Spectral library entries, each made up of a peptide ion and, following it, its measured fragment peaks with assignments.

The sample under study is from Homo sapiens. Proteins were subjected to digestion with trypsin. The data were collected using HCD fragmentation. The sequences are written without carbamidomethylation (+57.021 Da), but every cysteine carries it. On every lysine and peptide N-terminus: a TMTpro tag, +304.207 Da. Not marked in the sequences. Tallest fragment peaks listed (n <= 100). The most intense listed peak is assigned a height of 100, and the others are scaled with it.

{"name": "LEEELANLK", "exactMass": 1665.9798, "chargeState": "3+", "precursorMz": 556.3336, "mz_values": [120.08, 141.07, 157.13, 169.06, 169.13, 183.11, 185.13, 186.09, 197.13, 200.14, 215.14, 217.14, 228.13, 230.17, 232.18, 233.18, 241.08, 254.15, 259.09, 282.71, 299.17, 305.22, 322.70, 332.20, 338.70, 352.11, 360.72, 388.29, 390.30, 403.22, 418.30, 450.32, 451.32, 519.35, 547.34, 564.40, 566.35, 574.39, 608.84, 648.39, 658.37, 661.42, 663.41, 675.38, 676.38, 678.45, 689.41, 720.42, 732.46, 749.48, 760.45, 777.43, 787.42, 804.42, 805.43, 845.54, 872.50, 890.52, 900.50, 918.51, 951.56, 989.55, 1103.59], "intensity_values": [1, 2, 2, 2, 2, 2, 2, 6, 1, 6, 1, 2, 1, 4, 1, 1, 5, 2, 5, 1, 2, 7, 2, 2, 2, 1, 1, 5, 3, 2, 17, 2, 59, 2, 25, 19, 2, 3, 1, 5, 1, 12, 1, 1, 40, 17, 2, 2, 10, 6, 1, 12, 4, 3, 100, 1, 1, 4, 2, 14, 1, 7, 2], "ann": ["", "", "internal LA-CO", "", "", "", "internal LA", "internal AN", "", "internal NL-CO", "", "", "internal NL", "", "", "", "internal EE-H2O", "", "internal EE", "y2++", "internal LAN", "cleaved tag", "", "", "", "", "", "", "a1", "", "b1", "", "y1", "a2", "b2", "y2", "", "", "", "a3", "b3-H2O", "y3-NH3", "", "", "b3", "y3", "", "", "y4-NH3", "y4", "", "a4", "b4-H2O", "", "b4", "y5-NH3", "", "a5", "b5-H2O", "b5", "", "b6", "b7"]}
P(correct): 99%

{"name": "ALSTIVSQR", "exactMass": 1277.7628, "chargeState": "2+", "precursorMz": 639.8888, "mz_values": [112.09, 116.07, 124.18, 124.29, 124.41, 124.63, 124.74, 124.85, 124.96, 157.11, 158.09, 175.12, 216.10, 227.75, 230.17, 232.18, 233.18, 263.11, 268.14, 269.12, 284.16, 286.15, 302.17, 303.18, 305.22, 321.20, 330.21, 338.15, 348.26, 355.17, 356.16, 373.18, 376.25, 386.75, 390.21, 420.24, 451.32, 472.25, 489.28, 489.34, 551.28, 558.36, 576.37, 602.36, 614.38, 615.39, 617.87, 630.88, 631.38, 633.39, 636.37, 649.42, 659.41, 661.39, 664.37, 677.42, 703.41, 746.47, 762.51, 772.49, 790.43, 790.51, 827.43, 828.43, 859.51, 889.57, 903.52, 958.59, 974.56, 976.60, 1029.58, 1031.59, 1046.60, 1049.60, 1073.60, 1074.62, 1076.62, 1078.63, 1079.63, 1087.62, 1088.61, 1093.64, 1099.61, 1100.61, 1101.61, 1103.62, 1104.62, 1106.63, 1116.63, 1117.63, 1118.63, 1121.64, 1122.64, 1123.65, 1144.63, 1145.63, 1146.63, 1148.63, 1149.64, 1150.64], "intensity_values": [4, 2, 3, 3, 2, 3, 4, 4, 3, 2, 5, 31, 7, 2, 9, 2, 3, 2, 2, 4, 4, 6, 2, 5, 7, 2, 3, 3, 6, 2, 5, 9, 14, 2, 7, 5, 4, 3, 5, 7, 2, 3, 7, 5, 2, 2, 3, 2, 3, 2, 2, 2, 10, 2, 3, 25, 4, 2, 5, 6, 5, 18, 2, 2, 3, 8, 14, 2, 8, 3, 2, 2, 4, 12, 2, 2, 2, 3, 4, 2, 3, 2, 5, 9, 9, 8, 11, 11, 23, 60, 72, 75, 85, 100, 2, 3, 3, 4, 6, 7], "ann": ["R-NH3 immonium", "", "", "", "", "", "", "", "", "y1-H2O", "y1-NH3", "y1", "", "", "", "", "", "", "", "", "internal LST-H2O", "y2-NH3", "internal LST", "y2", "cleaved tag", "", "", "", "a1", "", "", "y3-NH3", "b1", "", "y3", "", "", "y4-NH3", "y4", "b2", "", "b3-H2O", "b3", "y5", "", "", "", "prec-H2O++", "prec-NH3++", "", "", "a4", "b4-H2O", "", "", "b4", "y6", "", "a5", "b5-H2O", "", "b5", "", "", "", "b6", "y8", "b7-H2O", "", "b7", "", "", "", "", "", "", "", "", "", "", "", "", "", "", "", "", "", "", "", "", "", "", "", "", "", "", "", "", "", ""]}
P(correct): 99%

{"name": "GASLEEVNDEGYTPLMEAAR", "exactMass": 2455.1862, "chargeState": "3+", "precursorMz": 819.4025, "mz_values": [110.07, 112.09, 115.09, 120.08, 136.08, 158.09, 175.12, 183.11, 183.15, 185.06, 187.07, 193.10, 201.12, 202.08, 211.11, 211.14, 214.12, 229.13, 230.08, 230.17, 233.18, 241.08, 243.13, 245.08, 246.16, 259.09, 261.09, 265.12, 274.19, 302.10, 305.22, 308.19, 317.19, 322.14, 323.23, 325.15, 329.15, 332.12, 342.09, 342.18, 359.12, 362.24, 381.72, 394.21, 399.11, 405.28, 416.14, 433.27, 446.24, 451.32, 471.23, 492.31, 495.77, 502.30, 520.31, 542.26, 548.37, 577.27, 605.39, 610.31, 613.30, 614.38, 615.38, 619.37, 632.38, 633.39, 690.36, 691.33, 720.39, 732.46, 734.43, 761.43, 762.43, 770.38, 787.41, 791.49, 844.43, 863.48, 870.45, 871.44, 873.46, 888.46, 891.47, 944.53, 962.55, 972.53, 990.54, 1051.52, 1064.52, 1090.52, 1091.53, 1104.58, 1108.54, 1219.59, 1237.58, 1352.61, 1405.67, 1449.63, 1466.65, 1476.72], "intensity_values": [6, 3, 3, 4, 31, 5, 25, 7, 11, 2, 3, 4, 4, 4, 2, 11, 6, 2, 14, 6, 3, 7, 4, 7, 6, 13, 3, 3, 3, 6, 8, 5, 17, 5, 3, 3, 6, 4, 3, 4, 6, 8, 8, 6, 3, 4, 3, 14, 15, 11, 5, 2, 3, 11, 44, 3, 6, 16, 10, 6, 2, 4, 9, 3, 3, 56, 10, 5, 3, 4, 8, 2, 72, 6, 91, 2, 12, 11, 3, 2, 6, 41, 100, 3, 4, 4, 19, 19, 3, 3, 4, 6, 49, 9, 18, 12, 3, 3, 13, 2], "ann": ["", "R-NH3 immonium", "", "", "Y immonium", "y1-NH3", "y1", "internal SL-H2O", "internal PL-CO", "", "internal EG", "", "internal SL", "internal ND-CO", "", "internal PL", "internal VN", "y2-NH3", "internal ND", "", "", "internal EE-H2O", "internal LE", "internal DE", "y2", "internal EE", "internal ME", "internal YT", "", "internal DEG", "cleaved tag", "", "y3", "internal GYT", "", "", "internal VND", "internal MEA", "", "internal PLM", "internal NDE", "b1", "", "y7++", "", "a2", "internal NDEG", "b2", "y4", "", "internal PLME", "a3", "", "b3-H2O", "b3", "internal PLMEA", "", "y5", "a4", "", "internal PLMEAA", "", "b4-H2O", "", "", "b4", "y6", "", "", "", "a5", "", "b5", "y7-NH3", "y7", "", "", "a6", "y8-H2O", "y8-NH3", "b6-H2O", "y8", "b6", "", "a7", "b7-H2O", "b7", "y9", "", "y10-H2O", "y10-NH3", "b8", "y10", "", "y11", "y12", "b11", "y13-NH3", "y13", ""]}
P(correct): 99%

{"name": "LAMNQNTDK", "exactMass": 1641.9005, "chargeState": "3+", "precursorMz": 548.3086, "mz_values": [110.07, 115.05, 120.08, 136.04, 153.07, 154.15, 171.08, 175.09, 181.06, 184.07, 188.10, 194.65, 198.09, 199.07, 203.08, 208.07, 209.06, 209.09, 216.10, 217.08, 225.10, 226.08, 230.17, 232.18, 233.18, 243.11, 246.09, 295.10, 305.22, 322.11, 323.10, 327.13, 340.12, 353.14, 357.12, 359.71, 361.11, 367.71, 375.21, 379.13, 382.22, 382.71, 388.29, 390.30, 403.20, 417.29, 418.30, 424.15, 428.73, 429.22, 431.74, 438.23, 446.25, 450.32, 451.32, 461.30, 461.34, 486.24, 488.33, 489.34, 517.37, 565.34, 566.35, 577.33, 580.36, 592.33, 592.38, 619.38, 620.38, 637.40, 649.39, 667.40, 677.38, 679.43, 689.40, 693.45, 706.42, 718.41, 734.42, 751.45, 763.43, 764.41, 781.44, 834.49, 845.45, 862.48, 874.46, 875.45, 892.47, 934.60, 935.59, 936.59, 938.60, 939.60, 940.60, 942.59, 976.52], "intensity_values": [3, 2, 2, 1, 1, 1, 3, 2, 2, 1, 1, 2, 3, 3, 1, 1, 2, 2, 3, 1, 2, 7, 7, 2, 3, 6, 5, 1, 18, 2, 2, 1, 2, 1, 2, 3, 1, 2, 2, 1, 2, 1, 12, 10, 1, 2, 43, 1, 1, 1, 3, 1, 2, 1, 41, 2, 4, 2, 3, 100, 1, 1, 33, 1, 3, 3, 6, 2, 47, 5, 2, 18, 2, 1, 1, 2, 5, 2, 22, 3, 4, 7, 8, 2, 2, 5, 2, 3, 2, 2, 3, 3, 1, 2, 2, 1, 1], "ann": ["", "", "", "", "", "", "", "internal AM-CO", "", "", "internal NT-CO", "", "internal NT-H2O", "internal TD-H2O", "internal AM", "", "", "", "internal NT", "internal TD", "", "", "", "", "", "internal NQ", "internal MN", "", "cleaved tag", "", "", "", "", "", "", "", "", "", "", "", "y4-H2O++", "y4-NH3++", "", "a1", "", "", "b1", "", "", "", "", "", "y5-H2O++", "", "y1", "", "a2", "", "", "b2", "", "", "y2", "", "", "", "a3", "", "b3", "", "y3-H2O", "y3", "", "", "", "", "a4", "", "b4", "", "y4-H2O", "y4-NH3", "y4", "a5", "b5-NH3", "b5", "", "", "y5-NH3", "", "", "", "", "", "", "", "b6"]}
P(correct): 99%